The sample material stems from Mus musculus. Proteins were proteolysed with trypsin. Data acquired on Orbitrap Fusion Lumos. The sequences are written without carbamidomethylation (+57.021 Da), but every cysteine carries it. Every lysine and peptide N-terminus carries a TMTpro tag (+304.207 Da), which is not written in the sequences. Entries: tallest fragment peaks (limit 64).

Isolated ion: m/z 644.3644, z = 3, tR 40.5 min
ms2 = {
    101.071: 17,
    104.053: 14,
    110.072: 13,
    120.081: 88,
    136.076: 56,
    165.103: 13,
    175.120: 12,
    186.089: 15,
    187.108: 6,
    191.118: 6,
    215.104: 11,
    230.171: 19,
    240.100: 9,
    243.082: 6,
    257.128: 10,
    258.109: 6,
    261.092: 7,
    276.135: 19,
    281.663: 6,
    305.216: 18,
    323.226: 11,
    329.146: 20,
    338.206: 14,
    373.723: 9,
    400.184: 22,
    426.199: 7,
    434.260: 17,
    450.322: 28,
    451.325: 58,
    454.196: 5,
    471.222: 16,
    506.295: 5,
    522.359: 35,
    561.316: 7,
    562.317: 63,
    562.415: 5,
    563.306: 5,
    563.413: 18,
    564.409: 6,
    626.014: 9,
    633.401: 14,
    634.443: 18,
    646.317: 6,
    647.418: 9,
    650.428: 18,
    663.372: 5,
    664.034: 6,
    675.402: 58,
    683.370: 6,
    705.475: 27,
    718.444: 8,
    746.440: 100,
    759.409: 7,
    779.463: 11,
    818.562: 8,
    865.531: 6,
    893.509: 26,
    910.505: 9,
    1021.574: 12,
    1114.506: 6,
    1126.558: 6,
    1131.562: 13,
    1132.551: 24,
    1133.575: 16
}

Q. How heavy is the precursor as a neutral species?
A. By the relation M = (m/z − 1.00728) × 3, M is 1930.071 Da.

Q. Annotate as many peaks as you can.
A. 101.07 Q immonium | 104.05 M immonium | 120.08 F immonium | 240.10 int(EQ-H2O) | 243.08 int(ME-H2O) | 258.11 int(EQ) | 261.09 int(ME) | 276.14 int(FQ) | 305.22 intact tag | 329.15 int(EQA) | 434.26 b1 | 451.33 y1 | 522.36 y2 | 562.32 b2 | 633.40 y3-NH3 | 675.40 b3 | 718.44 a4 | 746.44 b4 | 779.46 y4 | 893.51 b5 | 910.51 y5 | 1021.57 b6

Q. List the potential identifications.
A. EQLAFQMEQAK
How sure: strong, 90%

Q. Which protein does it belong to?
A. Huntingtin-interacting protein 1-related protein (Hip1r, Q9JKY5), residues 490 to 500.

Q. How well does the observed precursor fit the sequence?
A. The error is +12.1 ppm relative to the theoretical m/z of 644.3566.

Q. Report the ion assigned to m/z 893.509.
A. The signal at m/z 893.509 corresponds to b5, namely the first 5 residues (EQLAF), charge 1+.